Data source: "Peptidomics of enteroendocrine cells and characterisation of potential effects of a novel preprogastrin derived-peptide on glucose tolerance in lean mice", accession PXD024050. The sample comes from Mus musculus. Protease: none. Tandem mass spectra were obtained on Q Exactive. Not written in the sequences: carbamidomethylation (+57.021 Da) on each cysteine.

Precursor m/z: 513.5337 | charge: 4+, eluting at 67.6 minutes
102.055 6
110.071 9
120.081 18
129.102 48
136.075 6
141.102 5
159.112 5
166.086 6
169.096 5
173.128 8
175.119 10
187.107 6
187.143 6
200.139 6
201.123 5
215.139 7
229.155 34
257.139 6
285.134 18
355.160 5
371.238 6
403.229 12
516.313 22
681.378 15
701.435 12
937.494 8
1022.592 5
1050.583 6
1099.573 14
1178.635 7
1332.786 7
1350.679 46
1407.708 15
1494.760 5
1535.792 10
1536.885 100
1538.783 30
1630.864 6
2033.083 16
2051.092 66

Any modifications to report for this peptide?
The answer is no.

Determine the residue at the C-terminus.
It is arginine (R).

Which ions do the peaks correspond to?
  175.12 y1 +R
  403.23 y3 +ID
  516.31 y4 +L
  701.44 y6 +GK
  681.38 b6
  937.49 b8 +QQ
  1050.58 b9 +L
  1178.64 b10 +Q
  1350.68 b12 +GD
  1407.71 b13 +G
  1535.79 b14 +K
  1630.86 b15-H2O
  129.10 a2

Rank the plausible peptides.
1. VGRRPDQQLQGDGKLIDR | high

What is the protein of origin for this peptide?
SERPINE1 mRNA-binding protein 1 (Serbp1, Q9CY58), residues 109 to 126.